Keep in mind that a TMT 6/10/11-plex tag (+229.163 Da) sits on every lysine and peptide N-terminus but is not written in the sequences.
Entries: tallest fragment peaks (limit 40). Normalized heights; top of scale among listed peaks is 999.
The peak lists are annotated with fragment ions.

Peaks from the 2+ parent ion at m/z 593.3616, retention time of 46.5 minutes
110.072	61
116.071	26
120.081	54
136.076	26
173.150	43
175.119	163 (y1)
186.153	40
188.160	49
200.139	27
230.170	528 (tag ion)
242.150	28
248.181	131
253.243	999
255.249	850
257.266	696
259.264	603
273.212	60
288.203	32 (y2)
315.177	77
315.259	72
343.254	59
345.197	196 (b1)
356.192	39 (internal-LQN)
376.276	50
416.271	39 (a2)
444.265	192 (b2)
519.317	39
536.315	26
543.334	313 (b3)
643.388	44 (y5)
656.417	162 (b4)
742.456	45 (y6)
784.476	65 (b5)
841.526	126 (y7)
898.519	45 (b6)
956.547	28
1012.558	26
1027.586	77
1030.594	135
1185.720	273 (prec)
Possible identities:
1. DVVLQNLR [0.99]
Modified residues: only the fixed ones
Calculated mass: 1184.7080 Da
Protein: Vacuolar-sorting receptor 1 (KIW84_033920, A0A9D4Y2M1)
Location: 276-283
Organism: Pisum sativum
Order not shown by the fragments: none

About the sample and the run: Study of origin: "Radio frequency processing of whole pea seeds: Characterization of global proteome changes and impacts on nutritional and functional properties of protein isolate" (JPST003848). The biological source of the sample is Lathyrus oleraceus subsp. oleraceus. Recorded for this sample: material: seed protein isolate. The digest was prepared with trypsin. Acquisition was done on Q Exactive.